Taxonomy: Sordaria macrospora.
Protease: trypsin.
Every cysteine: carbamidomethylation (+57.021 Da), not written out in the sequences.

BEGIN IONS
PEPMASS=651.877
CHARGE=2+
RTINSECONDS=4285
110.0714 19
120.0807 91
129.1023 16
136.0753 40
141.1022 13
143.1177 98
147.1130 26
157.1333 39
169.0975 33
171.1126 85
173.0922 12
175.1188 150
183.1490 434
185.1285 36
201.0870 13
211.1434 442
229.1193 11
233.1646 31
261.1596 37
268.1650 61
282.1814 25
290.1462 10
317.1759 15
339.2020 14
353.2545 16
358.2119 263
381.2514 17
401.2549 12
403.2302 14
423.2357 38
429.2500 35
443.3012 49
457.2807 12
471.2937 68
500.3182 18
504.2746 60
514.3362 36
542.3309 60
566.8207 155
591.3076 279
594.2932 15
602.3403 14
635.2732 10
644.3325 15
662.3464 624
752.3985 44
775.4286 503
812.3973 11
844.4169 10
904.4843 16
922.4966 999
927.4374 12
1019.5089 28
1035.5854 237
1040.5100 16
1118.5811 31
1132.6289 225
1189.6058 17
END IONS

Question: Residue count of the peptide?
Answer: 12 amino acid residues.

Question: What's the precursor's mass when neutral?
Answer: 1301.739 Da. Working: subtract the proton mass 1.00728 from the m/z, then multiply by 2.

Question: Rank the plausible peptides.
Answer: VAPLFLASTLDR
Confidence: 0.99
Alternatives: none close

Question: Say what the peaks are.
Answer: imm F at 120.0807, internal AP-CO at 141.1022, a(2) at 143.1177, internal LA-CO at 157.1333, internal AP at 169.0975, b(2) at 171.1126, y(1) at 175.1188, internal PL-CO at 183.1490, internal LA at 185.1285, internal PL at 211.1434, internal LD at 229.1193, internal LF-CO at 233.1646, internal LF at 261.1596, b(3) at 268.1650, internal APL at 282.1814, y(2) at 290.1462, a(4) at 353.2545, internal PLF at 358.2119, b(4) at 381.2514, y(3) at 403.2302, internal APLF at 429.2500, internal PLFL at 471.2937, y(4) at 504.2746, internal PLFLA at 542.3309, y(10)²⁺ at 566.8207, y(5) at 591.3076, y(11)²⁺ at 602.3403, y(6)-H2O at 644.3325, y(6) at 662.3464, y(7) at 775.4286, y(8)-H2O at 904.4843, y(8) at 922.4966, y(9) at 1035.5854, y(10) at 1132.6289

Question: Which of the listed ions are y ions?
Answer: y1, y2, y3, y4, y5, y6, y7, y8, y9, y10 and y11.